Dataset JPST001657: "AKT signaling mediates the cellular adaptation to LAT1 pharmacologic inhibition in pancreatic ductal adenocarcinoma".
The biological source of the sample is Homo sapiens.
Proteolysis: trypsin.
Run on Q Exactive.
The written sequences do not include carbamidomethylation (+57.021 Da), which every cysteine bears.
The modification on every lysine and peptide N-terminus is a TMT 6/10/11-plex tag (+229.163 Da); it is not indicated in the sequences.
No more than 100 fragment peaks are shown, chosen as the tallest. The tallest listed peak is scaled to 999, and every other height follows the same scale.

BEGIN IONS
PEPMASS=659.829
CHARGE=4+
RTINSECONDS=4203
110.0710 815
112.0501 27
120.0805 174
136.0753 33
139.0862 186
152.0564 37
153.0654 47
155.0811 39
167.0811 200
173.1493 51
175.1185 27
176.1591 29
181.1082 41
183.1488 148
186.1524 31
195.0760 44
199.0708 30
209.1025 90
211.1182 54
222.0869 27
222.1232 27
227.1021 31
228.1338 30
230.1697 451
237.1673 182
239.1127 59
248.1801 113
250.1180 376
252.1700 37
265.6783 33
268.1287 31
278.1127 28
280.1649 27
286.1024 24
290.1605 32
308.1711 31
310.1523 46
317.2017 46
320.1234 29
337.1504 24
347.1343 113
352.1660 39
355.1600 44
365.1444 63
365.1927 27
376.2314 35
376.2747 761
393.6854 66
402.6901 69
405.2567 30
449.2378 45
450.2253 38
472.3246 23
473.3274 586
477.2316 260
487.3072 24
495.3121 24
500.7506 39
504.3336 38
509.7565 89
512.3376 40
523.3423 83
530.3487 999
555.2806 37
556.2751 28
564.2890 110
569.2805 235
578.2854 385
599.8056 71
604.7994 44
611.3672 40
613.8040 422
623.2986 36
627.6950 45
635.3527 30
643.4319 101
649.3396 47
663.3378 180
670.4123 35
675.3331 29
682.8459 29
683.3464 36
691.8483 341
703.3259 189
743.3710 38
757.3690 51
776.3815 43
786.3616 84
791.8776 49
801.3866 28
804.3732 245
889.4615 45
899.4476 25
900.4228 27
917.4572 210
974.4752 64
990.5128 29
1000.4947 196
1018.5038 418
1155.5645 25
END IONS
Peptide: SCPETLTHAVGMSES(ph)PIGPK (very likely, 85%); or SCPETLTHAVGMS(ph)ESPIGPK (long shot, 10%)
Mods: phosphorylation on S15 | Molecular formula: C104[13C]8H185N26[15N]2O38PS2 | Monoisotopic mass: 2635.2793 Da | Matched intensity: 73% | Cleavages seen: 15 of 19 | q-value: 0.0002 | Organism: Homo sapiens
Peak labels (best match):
m/z 530.3487: y3
m/z 110.0710: imm H
m/z 376.2747: y1
m/z 473.3274: y2
m/z 230.1697: whole tag
m/z 613.8040: b9²⁺
m/z 1018.5038: b7
m/z 578.2854: b8²⁺
m/z 691.8483: b11²⁺
m/z 477.2316: b2
m/z 804.3732: b5
m/z 569.2805: b8-H2O²⁺
m/z 917.4572: b6
m/z 1000.4947: b7-H2O
m/z 703.3259: b4
m/z 237.1673: y2²⁺
m/z 663.3378: b10²⁺
m/z 643.4319: y4
m/z 209.1025: int. HA
m/z 509.7565: y7-H2O²⁺
m/z 786.3616: b5-H2O
m/z 239.1127: int. TH
m/z 211.1182: int. TH-CO
m/z 757.3690: b12²⁺
m/z 791.8776: b13-H2O²⁺
m/z 310.1523: int. THA
m/z 317.2017: b1
m/z 889.4615: a6
m/z 449.2378: a2
m/z 604.7994: b9-H2O²⁺
m/z 776.3815: a5
m/z 181.1082: int. HA-CO
m/z 512.3376: y3-H2O
m/z 155.0811: int. GP
m/z 683.3464: b11-H2O²⁺ iso1
m/z 265.6783: y3²⁺
m/z 227.1021: int. PE
m/z 308.1711: int. HAV
m/z 228.1338: int. AVG
m/z 405.2567: y6-H3PO4²⁺
m/z 675.3331: a4
m/z 990.5128: a7
m/z 682.8459: b11-H2O²⁺
m/z 556.2751: b3-H2O
m/z 801.3866: y13-NH3²⁺
m/z 365.1927: int. HAVG
m/z 899.4476: b6-H2O
m/z 1155.5645: b8